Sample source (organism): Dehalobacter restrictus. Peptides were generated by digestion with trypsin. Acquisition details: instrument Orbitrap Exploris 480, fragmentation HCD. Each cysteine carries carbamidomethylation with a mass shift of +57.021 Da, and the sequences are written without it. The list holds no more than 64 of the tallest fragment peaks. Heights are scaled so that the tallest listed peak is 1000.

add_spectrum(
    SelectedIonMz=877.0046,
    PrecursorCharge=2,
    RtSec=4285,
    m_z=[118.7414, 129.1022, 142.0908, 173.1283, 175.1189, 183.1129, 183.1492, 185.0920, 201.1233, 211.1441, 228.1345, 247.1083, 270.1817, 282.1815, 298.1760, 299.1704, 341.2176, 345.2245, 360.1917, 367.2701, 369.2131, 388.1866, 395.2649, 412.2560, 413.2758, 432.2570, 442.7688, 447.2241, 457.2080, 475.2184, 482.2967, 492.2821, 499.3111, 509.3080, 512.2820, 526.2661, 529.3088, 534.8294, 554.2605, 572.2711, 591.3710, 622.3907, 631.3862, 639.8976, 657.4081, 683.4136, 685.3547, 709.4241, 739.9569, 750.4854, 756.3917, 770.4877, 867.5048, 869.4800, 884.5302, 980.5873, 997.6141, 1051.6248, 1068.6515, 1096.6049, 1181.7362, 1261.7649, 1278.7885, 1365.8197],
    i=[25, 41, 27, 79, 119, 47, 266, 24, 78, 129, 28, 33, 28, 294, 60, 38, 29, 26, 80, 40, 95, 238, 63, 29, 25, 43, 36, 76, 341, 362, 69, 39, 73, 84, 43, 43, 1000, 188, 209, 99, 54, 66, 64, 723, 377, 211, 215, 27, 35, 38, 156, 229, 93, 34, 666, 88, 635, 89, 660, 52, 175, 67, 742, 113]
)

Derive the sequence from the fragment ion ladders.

The neutral mass calculated from the precursor m/z 877.0046 and charge 2+ is 1751.995 Da.

y ions, from the C-terminus, starting at water plus a proton (19.018):
y1 175.1189: +156.1011 = R
y3 345.2245: +170.1056 = a gap that could be A + V, or G + L/I
y4 432.2570: +87.0325 = S
y5 529.3088: +97.0518 = P
y6 657.4081: +128.0993 = K
y7 770.4877: +113.0796 = L/I
y8 884.5302: +114.0425 = N
y9 997.6141: +113.0839 = L/I
y10 1068.6515: +71.0374 = A
y11 1181.7362: +113.0847 = L/I
y12 1278.7885: +97.0523 = P
y13 1365.8197: +87.0312 = S
Beyond the last y ion, up to the whole peptide (MH+): 387.18 = unidentified residues

b series (read from the N-terminus; start 1.007, a proton):
b 388.1866: +387.1793 = unidentified residues
b 475.2184: +87.0318 = S
b 572.2711: +97.0527 = P
b 685.3547: +113.0836 = L/I
b 756.3917: +71.0370 = A
b 869.4800: +113.0883 = L/I
b 1096.6049: +227.1249 = a gap that could be A + R, or L/I + N, or Q + V

That gives <387.1793>SPLALNLKPS<170.1056>R; these steps do not settle the rest. I and L are not distinguished.

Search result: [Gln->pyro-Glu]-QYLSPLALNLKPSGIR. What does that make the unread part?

Gap 387.1793 -> [Gln->pyro-Glu]-QYL (387.179)
Gap 170.1056 -> GI (170.106)
Peptide mass: 1751.993 Da (calculated).

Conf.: 99%
Assignments: {"internal-LS-CO": 173.13, "y1": 175.12, "internal-LS-H2O": 183.11, "internal-PL-CO": 183.15, "internal-SP": 185.09, "internal-LS": 201.12, "internal-PL": 211.14, "internal-LN": 228.13, "a2": 247.11, "internal-PLA": 282.18, "internal-LSP": 298.18, "internal-ALN": 299.17, "internal-LNL": 341.22, "y3": 345.22, "a3": 360.19, "internal-SPLA": 369.21, "b3": 388.19, "internal-PLAL": 395.26, "internal-LALN": 412.26, "y4": 432.26, "y8 2+": 442.77, "a4": 447.22, "b4-H2O": 457.21, "b4": 475.22, "y9 2+": 499.31, "internal-PLALN": 509.31, "y5-NH3": 512.28, "y5": 529.31, "y10 2+": 534.83, "b5-H2O": 554.26, "b5": 572.27, "y11 2+": 591.37, "internal-PLALNL": 622.39, "y12-NH3 2+": 631.39, "y12 2+": 639.90, "y6": 657.41, "y13 2+": 683.41, "b6": 685.35, "y14 2+": 739.96, "b7": 756.39, "y7": 770.49, "y8-NH3": 867.50, "b8": 869.48, "y8": 884.53, "y9-NH3": 980.59, "y9": 997.61, "y10-NH3": 1051.62, "y10": 1068.65, "b10": 1096.60, "y11": 1181.74, "y12-NH3": 1261.76, "y12": 1278.79, "y13": 1365.82}